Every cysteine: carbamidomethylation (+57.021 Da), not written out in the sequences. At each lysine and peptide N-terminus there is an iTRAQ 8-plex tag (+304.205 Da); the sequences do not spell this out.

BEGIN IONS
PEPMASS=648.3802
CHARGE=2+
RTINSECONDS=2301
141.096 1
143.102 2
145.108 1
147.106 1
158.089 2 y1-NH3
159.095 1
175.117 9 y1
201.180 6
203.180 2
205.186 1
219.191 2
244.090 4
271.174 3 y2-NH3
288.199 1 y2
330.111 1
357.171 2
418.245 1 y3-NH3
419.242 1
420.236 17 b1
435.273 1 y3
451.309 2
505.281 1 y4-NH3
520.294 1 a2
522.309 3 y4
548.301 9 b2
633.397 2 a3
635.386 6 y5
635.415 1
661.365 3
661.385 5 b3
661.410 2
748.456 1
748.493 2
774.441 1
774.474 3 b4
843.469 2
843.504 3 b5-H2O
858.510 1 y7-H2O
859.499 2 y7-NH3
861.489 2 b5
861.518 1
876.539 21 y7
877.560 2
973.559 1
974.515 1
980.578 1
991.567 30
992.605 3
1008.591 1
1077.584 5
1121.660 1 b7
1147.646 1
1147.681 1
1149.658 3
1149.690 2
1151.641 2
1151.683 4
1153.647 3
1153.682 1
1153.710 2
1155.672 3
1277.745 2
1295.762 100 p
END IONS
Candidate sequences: {"DQILSFLR": "good, 95%"}
Formula: C52[13C]7H98N15[15N]O16 | Calculated monoisotopic mass: 1294.7552 Da | Precursor error: -7.2 ppm | Intensity explained: 64% | Cleavages seen: 7 of 7

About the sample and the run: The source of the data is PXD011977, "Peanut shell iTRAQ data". Source organism: Arachis hypogaea. Conditions of this sample: run type: fraction series; material: shell; extract: high-pH reversed-phase peptide fraction; itraq channels: mixed treatment conditions. The proteins underwent trypsin digestion. Acquisition was done on TripleTOF 5600.